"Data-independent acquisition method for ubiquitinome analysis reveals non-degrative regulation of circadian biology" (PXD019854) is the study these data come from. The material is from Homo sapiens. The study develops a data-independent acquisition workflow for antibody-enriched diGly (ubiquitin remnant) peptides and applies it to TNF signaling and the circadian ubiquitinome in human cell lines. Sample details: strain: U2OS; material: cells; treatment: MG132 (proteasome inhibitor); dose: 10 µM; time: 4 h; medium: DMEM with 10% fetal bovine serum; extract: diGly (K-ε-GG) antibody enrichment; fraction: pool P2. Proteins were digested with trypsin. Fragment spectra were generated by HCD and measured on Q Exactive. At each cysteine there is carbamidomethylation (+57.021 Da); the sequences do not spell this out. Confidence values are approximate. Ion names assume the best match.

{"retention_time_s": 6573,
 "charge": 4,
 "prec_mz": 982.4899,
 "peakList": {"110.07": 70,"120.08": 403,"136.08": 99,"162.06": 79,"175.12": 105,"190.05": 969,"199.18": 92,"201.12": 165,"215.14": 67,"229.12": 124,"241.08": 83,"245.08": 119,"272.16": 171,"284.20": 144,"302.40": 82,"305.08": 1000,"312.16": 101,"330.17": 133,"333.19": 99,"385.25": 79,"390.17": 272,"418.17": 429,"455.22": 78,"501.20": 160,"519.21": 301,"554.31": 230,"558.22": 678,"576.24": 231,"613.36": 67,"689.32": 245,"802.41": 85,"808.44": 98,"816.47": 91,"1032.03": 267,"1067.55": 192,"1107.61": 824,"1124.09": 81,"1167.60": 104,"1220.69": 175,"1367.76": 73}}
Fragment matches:
ion	m/z
imm H	110.07
imm F	120.08
a1	162.06
y1	175.12
b1	190.05
internal SL	201.12
internal LT	215.14
internal DL	229.12
b2-CH4SO	241.08
internal DE	245.08
internal LTG	272.16
internal GLL	284.20
b2	305.08
internal DLT-H2O	312.16
internal DLT	330.17
y3	333.19
internal LTGL	385.25
a3	390.17
b3	418.17
b4-CH4SO	455.22
b4-H2O	501.20
b4	519.21
y9^2	554.31
b5-H2O	558.22
b5	576.24
b6	689.32
b7	802.41
y13^2	808.44
y6	816.47
y17^2	1032.03
y18^2	1067.55
y9	1107.61
y19^2	1124.09
y20^2	1167.60
y10	1220.69
y11	1367.76
Sequence: [+42.0106]-M[+15.9949]DLTGLLLDEEGTFSLAGFQDFTFLPGHQK[+114.0429]LSAR 99%
Mods: acetylation on the N-terminus, oxidation on M1 and a diglycine remnant of ubiquitin on K30 | Chemical formula: C176H268N44O56S | Matched intensity: 96% | Precursor neutral mass: 3925.930 Da | Order taken from the database: L8-F14, G18-D21, F22-T23, P26-H28, Q29-L31, S32-A33